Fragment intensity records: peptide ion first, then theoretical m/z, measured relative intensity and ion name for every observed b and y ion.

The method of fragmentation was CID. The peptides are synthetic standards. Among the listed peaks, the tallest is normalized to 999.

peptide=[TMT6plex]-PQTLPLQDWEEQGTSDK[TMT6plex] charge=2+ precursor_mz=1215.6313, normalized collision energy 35
376.276 240 y1
455.282 160 b2
491.303 30 y2
556.329 390 b3
578.335 70 y3
669.413 699 b4
679.382 30 y4
736.404 190 y5
766.466 50 b5
864.462 90 y6
879.550 100 b6
881.428 20 y13 2+
937.970 100 y14 2+
993.505 220 y7
1007.609 150 b7
1122.636 999 b8
1308.715 919 b9
1423.654 200 y10
1437.758 170 b10
1551.712 60 y11
1566.800 180 b11
1664.797 30 y12
1694.859 100 b12
1751.880 20 b13
1761.849 899 y13
1852.928 40 b14
1874.933 100 y14
1939.960 10 b15
1975.981 50 y15

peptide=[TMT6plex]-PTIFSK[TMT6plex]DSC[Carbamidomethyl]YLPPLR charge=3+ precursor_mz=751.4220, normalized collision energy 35
288.203 20 y2
298.200 20 y5 2+
385.256 30 y3
428.271 90 b2
459.747 20 y7 2+
482.309 310 y4
503.263 10 y8 2+
541.355 110 b3
560.776 70 y9 2+
566.860 130 b6 2+
595.393 50 y5
624.374 839 b7 2+
667.890 130 b8 2+
688.423 210 b4
739.405 190 y10 2+
758.456 50 y6
775.455 50 b5
782.921 70 y11 2+
829.437 290 b10 2+
856.456 230 y12 2+
885.979 999 b11 2+
912.998 100 y13 2+
918.487 50 y7
934.505 90 b12 2+
963.521 100 y14 2+
983.031 40 b13 2+
1005.519 490 y8
1039.573 270 b14 2+
1120.546 40 y9
1247.740 10 b7
1770.950 50 b11
1868.003 20 b12

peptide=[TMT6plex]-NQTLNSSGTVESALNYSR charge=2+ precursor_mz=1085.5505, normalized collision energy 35
344.213 190 b1
425.214 103 y3
472.272 482 b2
539.257 172 y4
573.319 396 b3
642.315 52 y12 2+
652.341 138 y5
686.403 379 b4
723.378 155 y6
742.852 17 y14 2+
799.394 34 y15 2+
800.446 620 b5
810.410 999 y7
849.918 879 y16 2+
887.478 310 b6
913.948 517 y17 2+
939.453 448 y8
974.510 241 b7
1031.532 224 b8
1038.521 276 y9
1132.580 276 b9
1139.569 396 y10
1196.591 431 y11
1231.648 224 b10
1283.623 413 y12
1360.691 568 b11
1370.655 603 y13
1447.723 138 b12
1484.698 620 y14
1518.760 138 b13
1597.782 327 y15
1631.844 155 b14
1698.829 344 y16
1745.887 69 b15
1826.888 138 y17
1908.950 52 b16
1995.982 327 b17

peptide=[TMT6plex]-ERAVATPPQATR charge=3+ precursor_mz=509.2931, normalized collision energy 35
175.119 135 y1
258.161 96 b2 2+
276.167 19 y2
286.661 77 y5 2+
293.679 38 b3 2+
335.188 269 y6 2+
343.213 58 b4 2+
347.204 58 y3
359.213 38 b1
378.732 154 b5 2+
385.711 96 y7 2+
421.230 58 y8 2+
429.256 403 b6 2+
470.764 96 y9 2+
475.262 135 y4
477.782 999 b7 2+
515.314 19 b2
526.309 58 b8 2+
572.315 269 y5
584.333 173 y11 2+
586.351 38 b3
590.338 230 b9 2+
625.856 269 b10 2+
669.368 346 y6
676.380 250 b11 2+
685.419 288 b4
756.457 38 b5
770.416 58 y7
841.453 38 y8
857.504 77 b6
940.521 19 y9
1011.558 19 y10

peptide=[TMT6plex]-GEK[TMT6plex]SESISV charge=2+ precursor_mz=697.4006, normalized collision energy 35
287.192 10 b1
416.234 60 b2
430.766 70 b4 2+
495.287 579 b5 2+
538.803 999 b6 2+
595.345 829 b7 2+
638.861 679 b8 2+
773.492 20 b3
860.524 10 b4
978.567 100 y7
989.567 40 b5
1076.599 50 b6
1107.609 20 y8
1189.683 20 b7

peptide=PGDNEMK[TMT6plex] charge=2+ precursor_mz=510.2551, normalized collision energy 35
155.081 27 b2
270.108 175 b3
375.704 54 y4 2+
376.276 999 y1
384.151 189 b4
433.218 149 y5 2+
461.729 67 y6 2+
507.316 149 y2
636.359 283 y3
644.234 122 b6
750.402 216 y4
865.429 203 y5
922.450 149 y6

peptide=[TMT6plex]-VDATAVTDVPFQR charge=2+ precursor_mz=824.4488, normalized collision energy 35
329.239 30 b1
444.266 200 b2
515.303 50 b3
547.299 130 y4
616.350 60 b4
646.367 999 y5
687.387 110 b5
761.394 20 y6
786.456 130 b6
862.442 60 y7
887.504 30 b7
961.510 50 y8
1002.531 819 b8
1032.547 60 y9
1101.599 150 b9
1133.595 60 y10
1204.632 160 y11
1319.659 80 y12
1473.779 10 b12

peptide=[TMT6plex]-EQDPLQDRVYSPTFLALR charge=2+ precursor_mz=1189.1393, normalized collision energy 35
602.298 170 b3
661.883 40 y11 2+
817.493 10 y7
879.947 50 b13 2+
888.494 999 y15 2+
946.007 10 y16 2+
1010.023 40 b15 2+
1045.541 20 b16 2+
1055.521 90 b7
1067.588 10 y9
1102.083 30 b17 2+
1166.657 40 y10
1322.758 70 y11
1758.886 50 b13
1775.980 140 y15